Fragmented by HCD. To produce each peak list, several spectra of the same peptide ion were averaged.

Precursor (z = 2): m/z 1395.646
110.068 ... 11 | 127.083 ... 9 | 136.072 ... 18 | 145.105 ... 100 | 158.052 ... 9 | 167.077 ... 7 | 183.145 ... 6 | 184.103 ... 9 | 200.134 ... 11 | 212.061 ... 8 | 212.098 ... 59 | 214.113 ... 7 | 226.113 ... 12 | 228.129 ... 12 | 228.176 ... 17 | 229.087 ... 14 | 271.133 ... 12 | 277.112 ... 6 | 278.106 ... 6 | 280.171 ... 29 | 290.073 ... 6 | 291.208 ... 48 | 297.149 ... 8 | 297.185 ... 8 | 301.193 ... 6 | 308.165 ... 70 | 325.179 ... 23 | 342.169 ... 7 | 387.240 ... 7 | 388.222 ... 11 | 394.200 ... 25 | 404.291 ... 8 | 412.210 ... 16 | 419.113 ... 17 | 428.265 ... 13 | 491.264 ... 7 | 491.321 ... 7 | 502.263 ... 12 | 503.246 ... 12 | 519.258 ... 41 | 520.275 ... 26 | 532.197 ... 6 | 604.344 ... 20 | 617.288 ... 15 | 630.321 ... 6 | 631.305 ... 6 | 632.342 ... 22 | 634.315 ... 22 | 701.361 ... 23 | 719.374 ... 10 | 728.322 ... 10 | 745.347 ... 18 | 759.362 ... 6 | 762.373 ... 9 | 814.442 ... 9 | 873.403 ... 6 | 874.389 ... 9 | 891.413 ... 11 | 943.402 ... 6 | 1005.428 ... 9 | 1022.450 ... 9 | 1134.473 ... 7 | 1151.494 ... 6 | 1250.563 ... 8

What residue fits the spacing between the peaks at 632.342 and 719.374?
That is a gap of 87.032, so it matches serine (S) (residue mass 87.032).

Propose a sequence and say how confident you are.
{"(itraq4)-YPNLSLC(cam)EELFEEMEQNK(itraq4)DN": 0.99}

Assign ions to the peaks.
136.072: immonium Y; 145.105: cleaved tag; 280.171: a1; 308.165: b1; 325.179: internal-PNL; 412.210: internal-PNLS; 419.113: internal-C(cam)EE; 491.264: a3; 502.263: y3-H2O; 503.246: y3-NH3; 519.258: b3; 520.275: y3; 532.197: internal-LC(cam)EE; 604.344: a4; 617.288: y4-NH3; 630.321: internal-QNK(itraq4)D; 632.342: b4; 634.315: y4; 701.361: b5-H2O; 719.374: b5; 745.347: y5-NH3; 762.373: y5; 814.442: b6-H2O; 873.403: y6-H2O; 874.389: y6-NH3; 891.413: y6; 1005.428: y7-NH3; 1022.450: y7; 1134.473: y8-NH3; 1151.494: y8; 1250.563: b9